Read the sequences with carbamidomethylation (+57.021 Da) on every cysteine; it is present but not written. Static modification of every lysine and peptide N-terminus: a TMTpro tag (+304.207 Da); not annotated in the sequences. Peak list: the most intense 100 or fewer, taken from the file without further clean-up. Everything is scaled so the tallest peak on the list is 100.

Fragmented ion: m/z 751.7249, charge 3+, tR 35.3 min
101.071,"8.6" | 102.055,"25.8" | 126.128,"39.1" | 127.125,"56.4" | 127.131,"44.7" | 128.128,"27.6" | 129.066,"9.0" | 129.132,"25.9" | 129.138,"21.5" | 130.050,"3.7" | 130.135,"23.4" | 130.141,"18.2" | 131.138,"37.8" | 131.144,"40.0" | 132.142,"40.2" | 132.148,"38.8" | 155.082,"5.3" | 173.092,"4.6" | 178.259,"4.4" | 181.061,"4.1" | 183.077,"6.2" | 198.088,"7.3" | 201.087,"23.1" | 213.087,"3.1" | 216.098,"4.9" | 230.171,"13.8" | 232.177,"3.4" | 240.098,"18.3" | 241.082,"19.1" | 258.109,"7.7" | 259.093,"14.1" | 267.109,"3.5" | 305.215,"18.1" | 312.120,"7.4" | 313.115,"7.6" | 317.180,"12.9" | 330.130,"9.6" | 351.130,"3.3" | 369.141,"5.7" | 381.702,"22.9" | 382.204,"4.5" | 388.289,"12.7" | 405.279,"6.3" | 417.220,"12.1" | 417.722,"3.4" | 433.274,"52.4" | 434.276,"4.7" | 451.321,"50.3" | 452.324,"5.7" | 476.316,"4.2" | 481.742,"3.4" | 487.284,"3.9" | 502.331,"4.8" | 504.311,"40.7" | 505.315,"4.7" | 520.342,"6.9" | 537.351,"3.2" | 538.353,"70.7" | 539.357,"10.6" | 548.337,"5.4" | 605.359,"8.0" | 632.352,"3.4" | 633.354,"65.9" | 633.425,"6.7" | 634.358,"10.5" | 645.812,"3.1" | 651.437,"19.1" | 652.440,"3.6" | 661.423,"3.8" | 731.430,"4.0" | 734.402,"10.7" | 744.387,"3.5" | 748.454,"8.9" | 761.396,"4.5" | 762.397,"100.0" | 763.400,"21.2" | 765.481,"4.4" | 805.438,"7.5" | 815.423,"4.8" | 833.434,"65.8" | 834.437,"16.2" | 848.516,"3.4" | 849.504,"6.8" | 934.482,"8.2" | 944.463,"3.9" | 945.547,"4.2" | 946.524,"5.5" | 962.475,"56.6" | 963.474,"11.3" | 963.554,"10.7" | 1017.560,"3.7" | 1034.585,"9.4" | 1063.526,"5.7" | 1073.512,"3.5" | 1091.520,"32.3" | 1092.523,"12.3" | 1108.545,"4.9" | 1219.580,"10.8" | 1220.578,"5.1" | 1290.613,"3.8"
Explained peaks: y1 +K = 451.321; y2 +S = 538.353; y3 +L = 651.437; y4 +N = 765.481; y7 +AN[Ammonia-loss]T = 1034.585; b1 +Q = 433.274; b2 +A = 504.311; b3 +E = 633.354; b4 +E = 762.397; b5 +A = 833.434; b6 +E = 962.475; b7 +E = 1091.520; b8 +Q = 1219.580; b9 +A = 1290.613; y2-H2O = 520.342; y3-H2O = 633.425; y4-NH3 = 748.454; y5-H2O = 848.516; y5-NH3 = 849.504; y6-NH3 = 946.524; y7-NH3 = 1017.560; b2-NH3 = 487.284; b4-H2O = 744.387; b5-H2O = 815.423; b6-H2O = 944.463; b7-H2O = 1073.512; a1 = 405.279; a2 = 476.316; a3 = 605.359; a4 = 734.402; a5 = 805.438; a6 = 934.482; a7 = 1063.526; int AE-CO = 173.092; int AE-H2O = 183.077; int TN-H2O = 198.088; int AE = 201.087; int TN = 216.098; int EQ-H2O = 240.098; int EE-H2O = 241.082; int EQ = 258.109; int EE = 259.093; int AEE-H2O = 312.120; int N[Ammonia-loss]TN = 313.115; int AEE = 330.130; immonium Q = 101.071; immonium E = 102.055; intact tag = 305.215; reporter ion = 126.128; reporter ion = 127.125; reporter ion = 127.131; reporter ion = 128.128; reporter ion = 129.132; reporter ion = 129.138; reporter ion = 130.135; reporter ion = 130.141; reporter ion = 131.138; reporter ion = 131.144; reporter ion = 132.142; reporter ion = 132.148; b1 13C = 434.276; y1 13C = 452.324; b2 13C = 505.315; y2 13C = 539.357; b3 13C = 634.358; y3 13C = 652.440; b4 13C = 763.400; b5 13C = 834.437; b6 13C = 963.474; b7 13C = 1092.523; b8 13C = 1220.578
Peptide: QAEEAEEQAN[Ammonia-loss]TNLSK (weak); QAEEAEEQANTN[Ammonia-loss]LSK (very weak)
Localization is not certain.
Precursor neutral mass: 2252.153 Da

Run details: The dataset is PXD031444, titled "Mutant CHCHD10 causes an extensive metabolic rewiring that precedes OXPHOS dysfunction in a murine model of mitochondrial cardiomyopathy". Sample species: Mus musculus. Sample details: material: heart. Proteins were digested with trypsin. Fragmentation by HCD; spectra measured on Orbitrap Fusion Lumos.